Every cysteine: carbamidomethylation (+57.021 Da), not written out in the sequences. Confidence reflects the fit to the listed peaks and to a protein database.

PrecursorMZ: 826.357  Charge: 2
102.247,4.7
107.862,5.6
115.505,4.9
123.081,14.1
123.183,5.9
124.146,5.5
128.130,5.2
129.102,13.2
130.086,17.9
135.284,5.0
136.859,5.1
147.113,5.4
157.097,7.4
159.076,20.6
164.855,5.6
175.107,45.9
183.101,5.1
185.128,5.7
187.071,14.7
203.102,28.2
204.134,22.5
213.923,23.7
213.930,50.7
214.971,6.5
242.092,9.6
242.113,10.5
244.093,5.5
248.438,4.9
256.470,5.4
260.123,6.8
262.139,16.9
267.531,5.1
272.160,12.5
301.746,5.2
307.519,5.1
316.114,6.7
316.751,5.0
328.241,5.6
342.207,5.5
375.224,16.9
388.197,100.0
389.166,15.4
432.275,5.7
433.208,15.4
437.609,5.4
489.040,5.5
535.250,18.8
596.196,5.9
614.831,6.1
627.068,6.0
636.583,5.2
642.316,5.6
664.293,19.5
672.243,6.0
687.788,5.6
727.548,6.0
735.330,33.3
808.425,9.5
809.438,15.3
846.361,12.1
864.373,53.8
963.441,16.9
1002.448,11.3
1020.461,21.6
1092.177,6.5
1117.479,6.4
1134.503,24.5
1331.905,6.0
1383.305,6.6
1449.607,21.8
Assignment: TTGEENGVEAEEW(ox)GK
Estimated confidence: moderate
Alternative assignments: none
Peak annotations: 388.197 y3-H2O, 864.373 y7, 175.107 a2, 735.330 y6, 203.102 b2, 1134.503 y10, 204.134 y2, 1449.607 y13, 1020.461 y9, 159.076 int. TG, 664.293 y5, 535.250 y4, 130.086 y1-NH3, 963.441 y8, 389.166 b4, 187.071 int. GE, 129.102 y1-H2O, 846.361 y7-H2O, 1002.448 y9-H2O, 242.113 b3-H2O, 157.097 int. GV, 260.123 b3, 316.114 int. GEE, 672.243 b7-NH3, 687.788 y12-H2O++, 244.093 int. EN, 147.113 y1

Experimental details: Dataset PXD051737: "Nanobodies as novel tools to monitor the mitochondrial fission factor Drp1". Sample species: Homo sapiens. Conditions of this sample: strain: U2OS; material: cell lysate pull-down (bound fraction); extract: nanotrap immunoprecipitation. Protein digestion was performed with trypsin. Acquisition instrument: Q Exactive HF. The peak lists were processed by MaxQuant, which moves fragments of known charge to their 1+ m/z.